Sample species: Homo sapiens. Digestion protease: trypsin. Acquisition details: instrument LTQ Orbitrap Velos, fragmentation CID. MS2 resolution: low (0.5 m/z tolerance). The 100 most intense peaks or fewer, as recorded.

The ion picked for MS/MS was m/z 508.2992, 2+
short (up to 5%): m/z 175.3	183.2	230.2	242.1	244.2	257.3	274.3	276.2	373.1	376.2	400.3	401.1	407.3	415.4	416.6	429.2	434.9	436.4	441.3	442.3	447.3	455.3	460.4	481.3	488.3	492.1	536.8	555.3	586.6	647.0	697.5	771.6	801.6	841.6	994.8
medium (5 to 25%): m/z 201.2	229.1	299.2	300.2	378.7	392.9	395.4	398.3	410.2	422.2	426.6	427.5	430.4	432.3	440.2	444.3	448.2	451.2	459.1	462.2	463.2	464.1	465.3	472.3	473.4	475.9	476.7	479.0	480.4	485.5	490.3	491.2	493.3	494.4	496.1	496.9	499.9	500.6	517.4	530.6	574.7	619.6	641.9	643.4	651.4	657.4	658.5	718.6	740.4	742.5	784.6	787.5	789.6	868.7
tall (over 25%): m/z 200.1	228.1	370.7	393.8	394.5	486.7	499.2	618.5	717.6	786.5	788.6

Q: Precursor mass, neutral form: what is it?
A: Multiplying (m/z − 1.00728) by 2 gives a neutral mass of 1014.584 Da.

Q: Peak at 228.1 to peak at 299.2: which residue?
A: The residue mass of alanine (A) is 71.0, which matches the gap of 71.1.

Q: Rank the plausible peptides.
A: NIAVTSGVVR
Certainty: secure, 99%
Other contenders: none in contention

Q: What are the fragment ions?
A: 200.1 -> a2; 228.1 -> b2; 274.3 -> y2; 299.2 -> b3; 398.3 -> b4; 430.4 -> y4; 451.2 -> y9²⁺; 517.4 -> y5; 618.5 -> y6; 619.6 -> y6 13C; 643.4 -> b7; 717.6 -> y7; 718.6 -> y7 13C; 742.5 -> b8; 788.6 -> y8; 789.6 -> y8 13C; 841.6 -> b9

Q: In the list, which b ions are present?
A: b2, b3, b4, b7, b8 and b9.

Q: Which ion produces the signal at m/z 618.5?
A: The peak at m/z 618.5 is the ion y6, which here means the last 6 residues (TSGVVR), charge 1+.